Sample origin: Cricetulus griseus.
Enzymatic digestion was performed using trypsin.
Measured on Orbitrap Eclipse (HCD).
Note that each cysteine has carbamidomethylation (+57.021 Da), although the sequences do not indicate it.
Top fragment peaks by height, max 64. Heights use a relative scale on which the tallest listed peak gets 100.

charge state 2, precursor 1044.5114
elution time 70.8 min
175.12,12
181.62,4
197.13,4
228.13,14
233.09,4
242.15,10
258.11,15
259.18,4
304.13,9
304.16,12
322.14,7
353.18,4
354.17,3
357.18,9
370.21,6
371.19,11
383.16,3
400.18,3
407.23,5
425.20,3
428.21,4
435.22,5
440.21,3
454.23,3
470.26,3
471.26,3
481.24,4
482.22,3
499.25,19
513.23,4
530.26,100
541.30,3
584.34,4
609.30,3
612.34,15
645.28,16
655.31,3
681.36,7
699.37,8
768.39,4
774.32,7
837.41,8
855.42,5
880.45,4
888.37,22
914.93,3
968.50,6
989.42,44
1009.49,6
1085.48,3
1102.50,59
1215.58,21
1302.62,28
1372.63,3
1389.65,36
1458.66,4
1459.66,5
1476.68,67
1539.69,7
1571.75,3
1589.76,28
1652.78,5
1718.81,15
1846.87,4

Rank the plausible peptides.
AAVQELSSSILTNEDPEER
Assignment confidence: very high, 99%

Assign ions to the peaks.
175.12 [y1] | 228.13 [int. VQ] | 242.15 [b3] | 258.11 [int. QE] | 304.16 [y2] | 353.18 [b4-NH3] | 357.18 [int. VQE] | 370.21 [b4] | 371.19 [int. QEL] | 428.21 [int. AVQE] | 470.26 [int. VQEL] | 471.26 [a5] | 481.24 [b5-H2O] | 482.22 [b5-NH3] | 499.25 [b5] | 513.23 [y4-NH3] | 530.26 [y4] | 584.34 [a6] | 612.34 [b6] | 645.28 [y5] | 681.36 [b7-H2O] | 699.37 [b7] | 768.39 [b8-H2O] | 774.32 [y6] | 855.42 [b9-H2O] | 888.37 [y7] | 914.93 [y16-H2O²⁺] | 968.50 [b10-H2O] | 989.42 [y8] | 1085.48 [y9-NH3] | 1102.50 [y9] | 1215.58 [y10] | 1302.62 [y11] | 1372.63 [y12-NH3] | 1389.65 [y12] | 1458.66 [y13-H2O] | 1459.66 [y13-NH3] | 1476.68 [y13] | 1571.75 [y14-H2O] | 1589.76 [y14] | 1718.81 [y15] | 1846.87 [y16]